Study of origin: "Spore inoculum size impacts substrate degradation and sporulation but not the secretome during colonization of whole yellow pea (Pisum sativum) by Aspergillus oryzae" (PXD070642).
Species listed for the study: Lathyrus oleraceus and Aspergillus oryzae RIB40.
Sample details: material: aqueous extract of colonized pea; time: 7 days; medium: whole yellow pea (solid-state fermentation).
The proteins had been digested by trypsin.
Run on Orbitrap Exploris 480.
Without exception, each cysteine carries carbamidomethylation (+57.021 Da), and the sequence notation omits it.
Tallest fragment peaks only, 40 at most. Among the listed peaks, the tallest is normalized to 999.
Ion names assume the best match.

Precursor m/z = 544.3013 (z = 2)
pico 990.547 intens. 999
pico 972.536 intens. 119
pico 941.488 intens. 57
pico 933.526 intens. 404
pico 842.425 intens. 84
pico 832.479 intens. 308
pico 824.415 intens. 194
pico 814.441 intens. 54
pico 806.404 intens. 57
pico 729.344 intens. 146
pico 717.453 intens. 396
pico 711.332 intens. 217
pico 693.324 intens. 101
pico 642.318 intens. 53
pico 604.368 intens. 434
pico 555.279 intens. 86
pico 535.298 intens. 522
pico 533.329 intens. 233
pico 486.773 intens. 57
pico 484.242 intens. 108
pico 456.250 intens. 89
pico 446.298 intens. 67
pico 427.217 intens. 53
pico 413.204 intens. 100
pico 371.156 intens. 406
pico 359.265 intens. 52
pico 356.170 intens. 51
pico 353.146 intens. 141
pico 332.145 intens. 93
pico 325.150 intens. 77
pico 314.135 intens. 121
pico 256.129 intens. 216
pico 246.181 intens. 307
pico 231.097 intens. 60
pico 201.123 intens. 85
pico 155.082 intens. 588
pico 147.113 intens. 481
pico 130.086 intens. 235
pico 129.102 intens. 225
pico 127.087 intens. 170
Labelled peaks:
- a2, 127.087
- y1-H2O, 129.102
- y1-NH3, 130.086
- y1, 147.113
- b2, 155.082
- internal SI, 201.123
- y2, 246.181
- b3, 256.129
- b4-H2O, 353.146
- y3, 359.265
- b4, 371.156
- y4, 446.298
- b5, 484.242
- y10-H2O^2, 486.773
- y5, 533.329
- p-H2O^2, 535.298
- b6, 555.279
- y6, 604.368
- b8-H2O, 711.332
- y7, 717.453
- b8, 729.344
- b9-H2O, 824.415
- y8, 832.479
- b9, 842.425
- y9, 933.526
- b10, 941.488
- y10-H2O, 972.536
- y10, 990.547
Leading candidate: PGTDLASSIVK
Confidence in the match: near certain
PTMs: none
Cleavages seen: 10 of 10
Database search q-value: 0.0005
From protein: SspA (sspA, C5H8J4)
Protein's organism: Aspergillus oryzae
Observed mass: 1086.588 Da
Termini: one end was not made by the enzyme